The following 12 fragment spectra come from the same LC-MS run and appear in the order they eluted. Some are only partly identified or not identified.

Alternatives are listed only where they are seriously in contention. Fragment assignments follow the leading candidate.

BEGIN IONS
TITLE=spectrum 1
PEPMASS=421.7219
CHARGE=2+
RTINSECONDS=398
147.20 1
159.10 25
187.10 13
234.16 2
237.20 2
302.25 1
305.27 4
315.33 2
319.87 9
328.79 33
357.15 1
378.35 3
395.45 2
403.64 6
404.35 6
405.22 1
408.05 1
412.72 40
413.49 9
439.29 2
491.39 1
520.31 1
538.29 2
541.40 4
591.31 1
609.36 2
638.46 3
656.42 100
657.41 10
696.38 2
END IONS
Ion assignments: y1 147.20, y2 234.16, y3 305.27, y4 404.35, y5 541.40, y6 656.42, y6 2+ 328.79, y7 2+ 378.35, b2 187.10, b4 439.29, b5 538.29, b6 609.36, b7 696.38, y6-H2O 638.46, y6-H2O 2+ 319.87, a2 159.10, precursor-H2O 2+ 412.72, y4 isotope 405.22, y6 isotope 657.41
Shortlist:
* SVN[Deamidated]HVASK - 99%
Formula: C35H59N11O13; Bond coverage: 7 of 7; Order taken from the database: none

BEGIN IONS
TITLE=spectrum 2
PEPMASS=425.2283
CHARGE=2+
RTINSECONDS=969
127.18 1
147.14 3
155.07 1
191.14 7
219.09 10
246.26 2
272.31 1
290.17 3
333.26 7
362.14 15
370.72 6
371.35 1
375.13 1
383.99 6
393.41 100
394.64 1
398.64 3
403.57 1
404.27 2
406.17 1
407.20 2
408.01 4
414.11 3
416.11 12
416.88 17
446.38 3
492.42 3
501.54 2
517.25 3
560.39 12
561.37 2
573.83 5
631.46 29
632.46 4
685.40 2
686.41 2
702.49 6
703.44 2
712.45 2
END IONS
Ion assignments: y1 147.14, y3 333.26, y4 446.38, y6 702.49, b3 404.27, b4 517.25, b6 703.44, precursor-H2O 2+ 416.11
Shortlist:
* M[Oxidation]KQLQ[Deamidated]GK - 45%
* QFQIGEK - 40%
Another sequence also explains some of the peaks.

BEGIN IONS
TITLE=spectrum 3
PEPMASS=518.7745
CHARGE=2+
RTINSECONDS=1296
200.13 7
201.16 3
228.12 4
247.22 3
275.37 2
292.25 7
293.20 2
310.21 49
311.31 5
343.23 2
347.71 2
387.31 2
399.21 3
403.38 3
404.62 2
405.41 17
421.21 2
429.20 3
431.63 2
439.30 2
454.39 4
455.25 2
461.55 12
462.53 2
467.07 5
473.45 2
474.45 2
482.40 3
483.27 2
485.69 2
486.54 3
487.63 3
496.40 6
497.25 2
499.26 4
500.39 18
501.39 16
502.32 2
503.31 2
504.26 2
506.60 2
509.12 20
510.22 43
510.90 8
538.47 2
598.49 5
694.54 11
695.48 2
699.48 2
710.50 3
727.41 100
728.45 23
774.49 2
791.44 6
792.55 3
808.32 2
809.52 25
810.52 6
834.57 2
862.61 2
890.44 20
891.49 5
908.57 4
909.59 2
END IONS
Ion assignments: y2 310.21, y3 439.30, y5 694.54, y5 2+ 347.71, y6 809.52, y6 2+ 405.41, b2 228.12, b3 343.23, b4 499.26, b5 598.49, b6 727.41, b7 890.44, y2-H2O 292.25, y6-H2O 791.44, a2 200.13, precursor-H2O 2+ 510.22, y5 isotope 695.48, b6 isotope 728.45, y6-H2O isotope 792.55, y6 isotope 810.52, b7 isotope 891.49
Shortlist:
* NIN[Deamidated]RVEYK - 95%
Formula: C45H73N13O15; Bond coverage: 6 of 7; Order taken from the database: N1-I2

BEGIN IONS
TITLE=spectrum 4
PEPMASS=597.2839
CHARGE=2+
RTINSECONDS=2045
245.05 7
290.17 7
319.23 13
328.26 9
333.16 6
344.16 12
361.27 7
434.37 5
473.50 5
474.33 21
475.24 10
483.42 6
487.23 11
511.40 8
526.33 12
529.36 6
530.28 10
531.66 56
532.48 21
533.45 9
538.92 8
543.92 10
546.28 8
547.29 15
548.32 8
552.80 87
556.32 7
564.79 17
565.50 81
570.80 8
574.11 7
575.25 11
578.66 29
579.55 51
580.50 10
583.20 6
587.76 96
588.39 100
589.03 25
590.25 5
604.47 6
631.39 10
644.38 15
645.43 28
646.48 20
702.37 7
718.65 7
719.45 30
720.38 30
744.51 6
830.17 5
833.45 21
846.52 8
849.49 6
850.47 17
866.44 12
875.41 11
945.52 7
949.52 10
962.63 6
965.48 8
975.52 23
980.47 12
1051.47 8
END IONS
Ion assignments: y3 319.23, y4 434.37, y5 547.29, y6 604.47, y7 719.45, y8 866.44, y9 965.48, y9 2+ 483.42, y10 2+ 531.66, b3 328.26, b8 875.41, y5-H2O 529.36, y5-NH3 530.28, y7-NH3 702.37, y8-NH3 849.49, precursor-H2O 2+ 588.39
Shortlist:
* MPVM[Oxidation]N[Deamidated]GLDATK - 85%
* M[Oxidation]PVMN[Deamidated]GLDATK - 15%
The doubt is over which residue is modified.
Formula: C49H84N12O18S2; Bond coverage: 8 of 10; Order taken from the database: A9-K11

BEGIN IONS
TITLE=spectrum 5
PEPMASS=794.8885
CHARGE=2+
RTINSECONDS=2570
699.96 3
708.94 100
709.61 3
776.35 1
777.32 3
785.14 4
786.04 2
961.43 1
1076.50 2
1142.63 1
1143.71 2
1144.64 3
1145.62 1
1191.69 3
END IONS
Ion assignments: y11 1191.69, y14 2+ 708.94, y14-H2O 2+ 699.96
Shortlist:
* TAPGAN[Deamidated]DTLTDEAALK - 85%
Formula: C66H109N17O28; Bond coverage: 2 of 15; Order taken from the database: T1-A2, P3-A5, N6-K16

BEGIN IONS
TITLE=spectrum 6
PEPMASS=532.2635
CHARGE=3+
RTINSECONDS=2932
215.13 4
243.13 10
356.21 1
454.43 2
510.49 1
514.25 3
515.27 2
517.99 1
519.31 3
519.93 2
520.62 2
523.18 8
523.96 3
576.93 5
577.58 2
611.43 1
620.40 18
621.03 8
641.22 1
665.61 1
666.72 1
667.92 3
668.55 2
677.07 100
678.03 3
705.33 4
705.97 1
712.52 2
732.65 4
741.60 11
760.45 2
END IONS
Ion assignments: y9 2+ 519.31, y10 2+ 576.93, y11 2+ 620.40, y12 2+ 677.07, y13 2+ 741.60, b2 243.13, y12-H2O 2+ 667.92, a2 215.13
Shortlist:
* IEISN[Deamidated]TSHPFYTGK - 85%
Formula: C72H107N17O24; Bond coverage: 5 of 13; Order taken from the database: T6-K14

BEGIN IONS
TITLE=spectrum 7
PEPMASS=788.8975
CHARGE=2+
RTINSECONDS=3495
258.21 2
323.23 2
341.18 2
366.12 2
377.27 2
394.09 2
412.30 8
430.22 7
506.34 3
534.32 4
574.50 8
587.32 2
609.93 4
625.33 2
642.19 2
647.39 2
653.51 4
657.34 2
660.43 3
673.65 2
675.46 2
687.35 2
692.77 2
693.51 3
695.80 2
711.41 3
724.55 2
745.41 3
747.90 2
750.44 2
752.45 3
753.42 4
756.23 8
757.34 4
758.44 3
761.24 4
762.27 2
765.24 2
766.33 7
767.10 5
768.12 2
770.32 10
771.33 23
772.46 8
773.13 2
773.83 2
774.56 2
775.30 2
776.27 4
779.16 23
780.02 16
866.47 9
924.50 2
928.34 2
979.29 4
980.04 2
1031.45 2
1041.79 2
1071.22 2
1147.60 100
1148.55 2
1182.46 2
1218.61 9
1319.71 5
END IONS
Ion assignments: y3 377.27, y4 506.34, y6 752.45, y7 866.47, y10 1147.60, y10 2+ 574.50, y11 1218.61, y11 2+ 609.93, y12 1319.71, y12 2+ 660.43, y14 2+ 753.42, b5 430.22, b8 711.41, b10 924.50, b4-H2O 341.18, b5-H2O 412.30, b8-H2O 693.51, y10 isotope 1148.55
Shortlist:
* AN[Deamidated]ATAPAINVFETEK - 98%
Formula: C69H109N17O25; Bond coverage: 9 of 14; Order taken from the database: N2-A3, P6-I8, T13-K15

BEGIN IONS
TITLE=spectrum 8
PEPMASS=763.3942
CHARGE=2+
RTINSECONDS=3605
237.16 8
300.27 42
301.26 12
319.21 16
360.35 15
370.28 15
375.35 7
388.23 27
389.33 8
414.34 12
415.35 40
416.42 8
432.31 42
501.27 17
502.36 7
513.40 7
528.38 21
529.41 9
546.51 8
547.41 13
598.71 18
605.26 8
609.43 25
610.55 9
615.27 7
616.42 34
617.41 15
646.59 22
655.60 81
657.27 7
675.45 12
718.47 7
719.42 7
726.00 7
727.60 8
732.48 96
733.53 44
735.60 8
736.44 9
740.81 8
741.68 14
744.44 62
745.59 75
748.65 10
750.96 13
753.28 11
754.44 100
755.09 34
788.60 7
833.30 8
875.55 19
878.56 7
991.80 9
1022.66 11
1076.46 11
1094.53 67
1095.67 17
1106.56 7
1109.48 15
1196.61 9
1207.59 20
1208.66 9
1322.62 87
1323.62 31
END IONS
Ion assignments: y3 319.21, y4 432.31, y5 547.41, y6 675.45, y7 788.60, y8 875.55, y9 1022.66, y10 1109.48, y11 1196.61, y12 2+ 655.60, b10 1094.53, b11 1207.59, b12 1322.62, y4-H2O 414.34, y6-H2O 657.27, y10-H2O 2+ 546.51, b8-H2O 833.30, b10-H2O 1076.46, precursor-H2O 2+ 754.44, b10 isotope 1095.67, b11 isotope 1208.66, b12 isotope 1323.62
Shortlist:
* TDLSSFSLKDLN[Deamidated]GK - 98%
Formula: C66H108N16O25; Bond coverage: 11 of 13; Order taken from the database: T1-D2, G13-K14

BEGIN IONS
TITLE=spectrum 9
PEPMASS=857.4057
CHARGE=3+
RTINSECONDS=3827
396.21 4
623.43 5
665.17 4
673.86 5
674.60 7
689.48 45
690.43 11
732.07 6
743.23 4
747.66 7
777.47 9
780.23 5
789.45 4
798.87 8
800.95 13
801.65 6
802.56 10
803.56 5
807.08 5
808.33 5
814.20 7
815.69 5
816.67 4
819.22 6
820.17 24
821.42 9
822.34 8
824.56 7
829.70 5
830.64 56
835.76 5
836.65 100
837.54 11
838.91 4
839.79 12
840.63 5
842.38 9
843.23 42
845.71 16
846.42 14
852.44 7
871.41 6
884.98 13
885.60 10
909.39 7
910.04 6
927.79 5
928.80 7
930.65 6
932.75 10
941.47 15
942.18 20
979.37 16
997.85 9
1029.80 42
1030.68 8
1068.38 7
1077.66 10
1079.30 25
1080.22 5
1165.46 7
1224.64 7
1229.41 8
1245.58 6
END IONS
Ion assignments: none
Shortlist: not identified

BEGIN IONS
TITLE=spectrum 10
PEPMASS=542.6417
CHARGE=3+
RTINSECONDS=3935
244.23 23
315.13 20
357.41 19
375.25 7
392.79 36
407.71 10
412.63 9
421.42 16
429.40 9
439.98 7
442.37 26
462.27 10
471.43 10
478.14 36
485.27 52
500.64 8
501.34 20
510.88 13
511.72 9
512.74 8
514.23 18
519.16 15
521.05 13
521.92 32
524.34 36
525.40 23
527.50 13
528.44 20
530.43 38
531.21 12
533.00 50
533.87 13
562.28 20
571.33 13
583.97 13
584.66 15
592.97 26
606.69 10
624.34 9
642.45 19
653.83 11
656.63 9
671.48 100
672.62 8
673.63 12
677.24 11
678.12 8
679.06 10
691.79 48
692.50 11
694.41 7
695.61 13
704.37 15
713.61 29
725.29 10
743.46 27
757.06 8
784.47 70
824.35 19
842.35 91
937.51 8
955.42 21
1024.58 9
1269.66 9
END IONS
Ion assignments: y2 244.23, y3 357.41, y4 485.27, y6 671.48, y7 784.47, y7 2+ 392.79, y10 2+ 528.44, y11 2+ 592.97, y12 2+ 642.45, y14 2+ 713.61, y15 2+ 757.06, b8 743.46, b9 842.35, b10 955.42, b10 2+ 478.14, b11 2+ 521.92, b13 1269.66, b14 2+ 691.79, b10-H2O 937.51, b11-H2O 1024.58, b5 or y8 2+ 442.37, b6 or b12 2+ 571.33, y6 isotope 672.62
Shortlist:
* ISAAVEN[Deamidated]GVLSVQLPK - 95%
Formula: C72H124N18O24; Bond coverage: 12 of 15; Order taken from the database: N7-G8, P15-K16

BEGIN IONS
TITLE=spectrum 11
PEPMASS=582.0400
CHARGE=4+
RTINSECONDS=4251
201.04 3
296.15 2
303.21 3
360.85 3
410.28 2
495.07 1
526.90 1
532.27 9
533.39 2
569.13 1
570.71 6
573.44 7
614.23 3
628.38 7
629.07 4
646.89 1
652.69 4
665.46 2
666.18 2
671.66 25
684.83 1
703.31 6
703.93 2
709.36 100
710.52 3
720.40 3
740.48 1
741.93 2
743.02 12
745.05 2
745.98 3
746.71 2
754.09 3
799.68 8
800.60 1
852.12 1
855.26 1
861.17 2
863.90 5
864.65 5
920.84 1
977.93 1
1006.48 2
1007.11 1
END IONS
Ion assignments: y5 2+ 303.21, y6 720.40, y6 2+ 360.85, y11 2+ 628.38, y14 2+ 799.68, y15 2+ 863.90, y16 3+ 614.23, y18 3+ 671.66, y19 3+ 709.36, y20 3+ 743.02, b2 201.04, b14 2+ 754.09, b14-H2O 2+ 745.05
Shortlist:
* VTIGDIEDNIAHVEVN[Deamidated]GTHYK - 95%
Formula: C101H157N27O36; Bond coverage: 10 of 20; Order taken from the database: G4-D5, D8-I10, A11-E14, G17-K21

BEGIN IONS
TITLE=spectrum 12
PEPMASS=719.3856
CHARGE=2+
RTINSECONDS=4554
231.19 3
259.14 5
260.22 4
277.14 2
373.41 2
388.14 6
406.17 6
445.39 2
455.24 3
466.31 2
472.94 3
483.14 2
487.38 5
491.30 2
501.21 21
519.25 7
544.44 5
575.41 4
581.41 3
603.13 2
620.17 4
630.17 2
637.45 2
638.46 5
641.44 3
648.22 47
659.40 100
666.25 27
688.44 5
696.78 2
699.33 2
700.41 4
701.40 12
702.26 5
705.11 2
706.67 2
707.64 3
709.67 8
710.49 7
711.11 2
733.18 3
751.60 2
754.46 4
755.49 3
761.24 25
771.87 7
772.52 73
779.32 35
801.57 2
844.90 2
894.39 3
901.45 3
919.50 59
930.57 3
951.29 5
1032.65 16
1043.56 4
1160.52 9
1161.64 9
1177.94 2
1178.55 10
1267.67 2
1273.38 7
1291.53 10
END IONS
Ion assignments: y2 260.22, y3 373.41, y4 487.38, y5 544.44, y6 659.40, y7 772.52, y8 919.50, y9 1032.65, y10 1161.64, y10 2+ 581.41, b2 277.14, b3 406.17, b4 519.25, b5 666.25, b6 779.32, b7 894.39, b10 1178.55, b11 1291.53, y6-H2O 641.44, y7-H2O 754.46, b2-H2O 259.14, b3-H2O 388.14, b4-H2O 501.21, b5-H2O 648.22, b10-H2O 1160.52, a4 491.30, a5 638.46
Shortlist:
* EFELFIN[Deamidated]GNILK - 99%
Formula: C68H104N14O20; Bond coverage: 10 of 11; Order taken from the database: E1-F2

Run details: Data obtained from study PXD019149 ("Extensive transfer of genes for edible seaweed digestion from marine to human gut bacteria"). Taxonomy: Bacteroides thetaiotaomicron. Bacteroides thetaiotaomicron strain 3731 was grown on seaweed-derived carrageenan or galactose as the sole carbon source, in triplicate. Soluble, secreted and membrane proteomes were enriched and analysed by LC-MS/MS to find proteins used in seaweed polysaccharide degradation. The sample: strain: 3731. The peptides result from digestion with trypsin. Instrument used: LTQ Orbitrap Classic. Fragmentation used: CID. Fragment m/z values are accurate only to about 0.5.